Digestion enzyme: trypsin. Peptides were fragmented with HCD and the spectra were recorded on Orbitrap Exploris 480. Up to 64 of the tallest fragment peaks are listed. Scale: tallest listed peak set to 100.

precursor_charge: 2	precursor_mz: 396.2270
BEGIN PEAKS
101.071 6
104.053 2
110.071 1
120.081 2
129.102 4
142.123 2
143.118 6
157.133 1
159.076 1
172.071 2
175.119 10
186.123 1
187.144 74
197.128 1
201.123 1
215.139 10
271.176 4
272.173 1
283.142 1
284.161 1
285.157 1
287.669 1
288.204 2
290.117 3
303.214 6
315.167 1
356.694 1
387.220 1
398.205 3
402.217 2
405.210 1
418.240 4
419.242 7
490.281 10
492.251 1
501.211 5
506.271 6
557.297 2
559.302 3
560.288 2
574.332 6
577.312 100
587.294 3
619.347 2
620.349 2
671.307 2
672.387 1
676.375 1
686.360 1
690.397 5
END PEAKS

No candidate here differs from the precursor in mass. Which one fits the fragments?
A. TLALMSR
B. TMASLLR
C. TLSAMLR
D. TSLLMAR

C

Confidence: confident
Labelled peaks: 175.119 y1 +R; 288.204 y2 +L; 419.242 y3 +M; 490.281 y4 +A; 577.312 y5 +S; 690.397 y6 +L; 215.139 b2 +TL; 271.176 y2-NH3; 402.217 y3-NH3; 559.302 y5-H2O; 560.288 y5-NH3; 672.387 y6-H2O; 197.128 b2-H2O; 284.161 b3-H2O; 187.144 a2; 387.220 p-H2O^2+; 159.076 internal-SA; 201.123 internal-LS; 290.117 internal-SAM; 104.053 imm M